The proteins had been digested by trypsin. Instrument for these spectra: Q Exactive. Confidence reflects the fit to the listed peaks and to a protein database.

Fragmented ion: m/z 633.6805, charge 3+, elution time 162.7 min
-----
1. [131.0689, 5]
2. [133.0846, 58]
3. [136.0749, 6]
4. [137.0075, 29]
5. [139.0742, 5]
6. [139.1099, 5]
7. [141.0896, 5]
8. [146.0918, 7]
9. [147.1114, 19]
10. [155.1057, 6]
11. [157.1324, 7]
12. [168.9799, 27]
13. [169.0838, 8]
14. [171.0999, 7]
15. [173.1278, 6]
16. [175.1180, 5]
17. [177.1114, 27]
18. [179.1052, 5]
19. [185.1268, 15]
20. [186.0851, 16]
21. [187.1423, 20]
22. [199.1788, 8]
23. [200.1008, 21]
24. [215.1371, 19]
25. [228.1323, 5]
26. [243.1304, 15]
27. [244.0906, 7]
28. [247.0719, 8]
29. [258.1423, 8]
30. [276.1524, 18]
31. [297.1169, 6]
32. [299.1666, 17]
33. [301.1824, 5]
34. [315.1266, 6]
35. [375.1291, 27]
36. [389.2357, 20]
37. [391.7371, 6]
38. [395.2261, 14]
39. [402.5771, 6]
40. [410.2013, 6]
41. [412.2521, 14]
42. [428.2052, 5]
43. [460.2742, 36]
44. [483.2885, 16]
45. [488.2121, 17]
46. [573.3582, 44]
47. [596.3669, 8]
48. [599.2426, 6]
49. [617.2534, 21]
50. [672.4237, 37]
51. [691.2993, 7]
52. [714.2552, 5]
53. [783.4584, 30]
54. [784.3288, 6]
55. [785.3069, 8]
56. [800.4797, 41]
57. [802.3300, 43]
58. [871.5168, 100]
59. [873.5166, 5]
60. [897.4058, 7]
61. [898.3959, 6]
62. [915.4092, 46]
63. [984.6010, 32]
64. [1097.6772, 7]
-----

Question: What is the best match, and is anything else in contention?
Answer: MDQLEGQLLAQVLALEK
ID confidence: secure
Competing matches: none close

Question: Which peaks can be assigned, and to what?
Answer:
- 147.1114: y_1
- 276.1524: y_2
- 389.2357: y_3
- 460.2742: y_4
- 573.3582: y_5
- 672.4237: y_6
- 800.4797: y_7
- 871.5168: y_8
- 984.6010: y_9
- 1097.6772: y_10
- 247.0719: b_2
- 375.1291: b_3
- 488.2121: b_4
- 617.2534: b_5
- 802.3300: b_7
- 915.4092: b_8
- 258.1423: y_2-H2O
- 783.4584: y_7-NH3
- 391.7371: y_7-H2O++
- 599.2426: b_5-H2O
- 784.3288: b_7-H2O
- 785.3069: b_7-NH3
- 897.4058: b_8-H2O
- 898.3959: b_8-NH3
- 157.1324: int(LA-CO)
- 185.1268: int(LA)
- 186.0851: int(GQ)
- 200.1008: int(AQ)
- 215.1371: int(LE-CO)
- 228.1323: int(QV)
- 243.1304: int(LE)
- 244.0906: int(DQ)
- 297.1169: int(EGQ-H2O)
- 299.1666: int(GQL)
- 315.1266: int(EGQ)
- 412.2521: int(GQLL)